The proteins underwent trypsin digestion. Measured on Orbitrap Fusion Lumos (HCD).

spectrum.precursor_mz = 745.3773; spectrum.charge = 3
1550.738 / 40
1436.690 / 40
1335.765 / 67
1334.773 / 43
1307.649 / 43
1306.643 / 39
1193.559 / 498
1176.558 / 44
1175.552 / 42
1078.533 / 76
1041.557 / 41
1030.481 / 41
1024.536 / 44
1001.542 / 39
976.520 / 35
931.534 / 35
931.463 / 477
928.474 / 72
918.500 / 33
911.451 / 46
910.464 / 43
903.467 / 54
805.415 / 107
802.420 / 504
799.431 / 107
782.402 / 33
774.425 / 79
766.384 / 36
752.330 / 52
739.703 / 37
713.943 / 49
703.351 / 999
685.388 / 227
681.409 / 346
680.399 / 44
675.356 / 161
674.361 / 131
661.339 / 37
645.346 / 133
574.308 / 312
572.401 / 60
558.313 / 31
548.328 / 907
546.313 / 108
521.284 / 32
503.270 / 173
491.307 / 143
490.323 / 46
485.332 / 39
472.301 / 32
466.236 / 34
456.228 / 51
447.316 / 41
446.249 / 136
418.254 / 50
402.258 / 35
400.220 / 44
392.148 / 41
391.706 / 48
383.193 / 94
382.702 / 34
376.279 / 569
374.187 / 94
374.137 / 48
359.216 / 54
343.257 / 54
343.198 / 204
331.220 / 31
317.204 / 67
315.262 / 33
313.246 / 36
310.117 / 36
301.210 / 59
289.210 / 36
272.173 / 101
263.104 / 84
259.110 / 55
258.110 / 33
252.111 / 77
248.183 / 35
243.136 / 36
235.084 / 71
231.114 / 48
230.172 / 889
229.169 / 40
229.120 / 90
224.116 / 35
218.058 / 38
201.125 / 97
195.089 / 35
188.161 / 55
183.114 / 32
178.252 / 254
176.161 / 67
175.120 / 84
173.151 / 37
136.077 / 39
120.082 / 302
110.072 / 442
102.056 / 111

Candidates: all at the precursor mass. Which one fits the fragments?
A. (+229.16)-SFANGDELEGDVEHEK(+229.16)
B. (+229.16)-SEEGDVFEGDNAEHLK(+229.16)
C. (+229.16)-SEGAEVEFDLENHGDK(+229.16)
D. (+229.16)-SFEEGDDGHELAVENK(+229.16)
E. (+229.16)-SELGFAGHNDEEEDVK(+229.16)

Choice C, (+229.16)-SEGAEVEFDLENHGDK(+229.16).

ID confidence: 99%
Peak assignments:
* 102.06 = imm. E
* 110.07 = imm. H
* 120.08 = imm. F
* 195.09 = int. HG
* 201.13 = int. EV-CO
* 224.12 = int. NH-CO
* 229.12 = int. EV
* 230.17 = whole tag
* 243.14 = int. LE
* 252.11 = int. NH
* 258.11 = int. EGA
* 263.10 = int. FD
* 289.21 = a1
* 310.12 = int. HGD
* 317.20 = b1
* 343.20 = y4^2+
* 374.14 = int. EFD-H2O
* 376.28 = y1
* 391.71 = y5-NH3^2+
* 392.15 = int. EFD
* 400.22 = y5^2+
* 418.25 = a2
* 446.25 = b2
* 456.23 = y6-NH3^2+
* 491.31 = y2
* 503.27 = b3
* 521.28 = y7^2+
* 546.31 = a4
* 548.33 = y3
* 574.31 = b4
* 675.36 = a5
* 685.39 = y4
* 703.35 = b5
* 739.70 = prec-NH3^3+
* 766.38 = y11^2+
* 774.43 = a6
* 782.40 = y5-NH3
* 799.43 = y5
* 802.42 = b6
* 903.47 = a7
* 910.46 = y6-H2O
* 911.45 = y6-NH3
* 928.47 = y6
* 931.46 = b7
* 1024.54 = y7-NH3
* 1041.56 = y7
* 1078.53 = b8
* 1175.55 = b9-H2O
* 1176.56 = b9-H2O 13C
* 1193.56 = b9
* 1306.64 = b10
* 1307.65 = b10 13C